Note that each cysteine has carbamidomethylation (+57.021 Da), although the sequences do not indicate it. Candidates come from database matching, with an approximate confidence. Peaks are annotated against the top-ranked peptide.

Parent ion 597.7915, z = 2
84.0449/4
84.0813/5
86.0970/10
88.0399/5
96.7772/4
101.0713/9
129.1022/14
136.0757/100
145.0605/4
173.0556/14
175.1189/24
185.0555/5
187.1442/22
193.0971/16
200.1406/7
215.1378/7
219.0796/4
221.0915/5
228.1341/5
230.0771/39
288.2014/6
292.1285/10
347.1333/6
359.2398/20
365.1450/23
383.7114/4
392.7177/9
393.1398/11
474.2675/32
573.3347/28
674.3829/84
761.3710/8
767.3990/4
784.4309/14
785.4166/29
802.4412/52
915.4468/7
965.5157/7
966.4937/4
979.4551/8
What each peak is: 175.12 y1 +R, 288.20 y2 +I, 359.24 y3 +A, 474.27 y4 +D, 573.33 y5 +V, 674.38 y6 +T, 802.44 y7 +Q, 173.06 b2 +DG, 230.08 b3 +G, 393.14 b4 +Y, 784.43 y7-H2O, 785.42 y7-NH3, 392.72 y7-H2O^2+, 88.04 a1, 145.06 a2, 365.15 a4, 193.10 internal-GY-CO, 221.09 internal-GY, 292.13 internal-YQ, 84.04 Q-NH3 immonium, 86.10 L/I immonium, 101.07 Q immonium, 136.08 Y immonium
Proposed sequence: DGGYQTVDAIR
Match confidence: 99%
Molecular formula: C50H79N15O19 | Mass error: +0.7 ppm | Matched intensity: 82% | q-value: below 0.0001

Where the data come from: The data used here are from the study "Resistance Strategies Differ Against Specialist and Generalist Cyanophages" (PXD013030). The sample: organism: Synechococcus; treatment: cyanophage infection. Digestion: trypsin. Fragment spectra were generated by HCD and measured on Q Exactive.